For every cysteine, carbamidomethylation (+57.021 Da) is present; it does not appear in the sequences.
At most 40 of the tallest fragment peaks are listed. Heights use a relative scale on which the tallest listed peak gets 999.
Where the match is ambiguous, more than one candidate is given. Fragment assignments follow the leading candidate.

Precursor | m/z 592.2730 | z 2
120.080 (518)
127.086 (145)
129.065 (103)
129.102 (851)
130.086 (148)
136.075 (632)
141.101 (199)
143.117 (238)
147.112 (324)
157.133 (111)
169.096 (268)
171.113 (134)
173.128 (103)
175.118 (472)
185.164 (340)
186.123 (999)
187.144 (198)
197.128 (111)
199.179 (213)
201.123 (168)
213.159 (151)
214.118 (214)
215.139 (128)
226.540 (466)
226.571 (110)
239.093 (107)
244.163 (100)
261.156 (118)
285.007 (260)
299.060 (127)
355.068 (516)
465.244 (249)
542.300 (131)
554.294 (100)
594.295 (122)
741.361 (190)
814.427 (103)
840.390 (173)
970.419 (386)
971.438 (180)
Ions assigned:
F immonium: 120.080
y1-H2O: 129.102
y1-NH3: 130.086
y1: 147.112
a2: 186.123
b2: 214.118
y2: 261.156
y4: 465.244
y5: 594.295
y6: 741.361
y8: 970.419
Match: NVNDFEGFNK
ID confidence: secure
Modifications: none; Formula: C52H74N14O18; Error: +0.8 ppm; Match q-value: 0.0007; Measured neutral mass: 1182.531 Da; Residues the ladder does not order: N1-V2, N3-D4, G7-F8

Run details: Proteins recovered from the wall material of a royal tomb were analysed by metaproteomics, without prior assumptions, to identify proteins and their taxonomic origins and so reconstruct the materials used in consecration rituals. One wall sample was prepared with short or long SDS-PAGE migration, with or without cysteine-modifying reagents. Sample conditions: material: tomb wall material. Proteins were subjected to digestion with trypsin. Source instrument: Orbitrap Exploris 480.